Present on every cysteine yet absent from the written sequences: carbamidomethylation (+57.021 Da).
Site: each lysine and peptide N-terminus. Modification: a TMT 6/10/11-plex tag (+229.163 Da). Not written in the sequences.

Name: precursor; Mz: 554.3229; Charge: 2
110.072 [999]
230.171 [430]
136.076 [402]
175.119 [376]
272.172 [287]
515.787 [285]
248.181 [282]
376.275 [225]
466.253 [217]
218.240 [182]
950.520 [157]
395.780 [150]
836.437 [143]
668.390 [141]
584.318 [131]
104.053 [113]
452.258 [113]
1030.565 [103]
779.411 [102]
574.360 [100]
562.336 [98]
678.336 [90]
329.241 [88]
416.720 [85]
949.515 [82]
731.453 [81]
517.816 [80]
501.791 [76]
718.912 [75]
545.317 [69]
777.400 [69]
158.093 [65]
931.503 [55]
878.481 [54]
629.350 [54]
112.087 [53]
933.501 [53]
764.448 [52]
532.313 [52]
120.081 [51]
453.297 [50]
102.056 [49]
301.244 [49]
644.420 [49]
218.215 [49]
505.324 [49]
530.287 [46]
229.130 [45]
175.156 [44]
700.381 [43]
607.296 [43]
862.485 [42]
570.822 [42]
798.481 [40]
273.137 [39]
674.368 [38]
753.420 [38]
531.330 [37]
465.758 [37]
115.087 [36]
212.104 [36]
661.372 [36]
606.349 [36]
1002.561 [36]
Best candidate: VTTISMAR
Estimated confidence: 99%
Modifications: only the fixed ones
Chemical formula: C44[13C]4H87N12[15N]O14S
Calculated mass: 1106.6321 Da
Precursor neutral mass: 1106.631 Da
Residues the ladder does not order: none
Fragment annotation: 104.053 (imm(M)) | 112.087 (imm(R-NH3)) | 158.093 (y1-NH3) | 175.119 (y1) | 229.130 (y2-NH3) | 230.171 (intact tag) | 301.244 (a1) | 329.241 (b1) | 531.330 (b3) | 545.317 (precursor-H2O^2+) | 644.420 (b4) | 731.453 (b5) | 779.411 (y7) | 862.485 (b6)

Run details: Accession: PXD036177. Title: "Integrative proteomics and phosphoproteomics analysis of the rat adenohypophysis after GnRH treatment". The sample was taken from Rattus norvegicus. Sample conditions: material: adenohypophysis; multiplexed conditions: negative control and GnRH (gonadorelin) treated. The peptides come from proteins digested with trypsin. Fragment spectra were generated by HCD and measured on Q Exactive HF.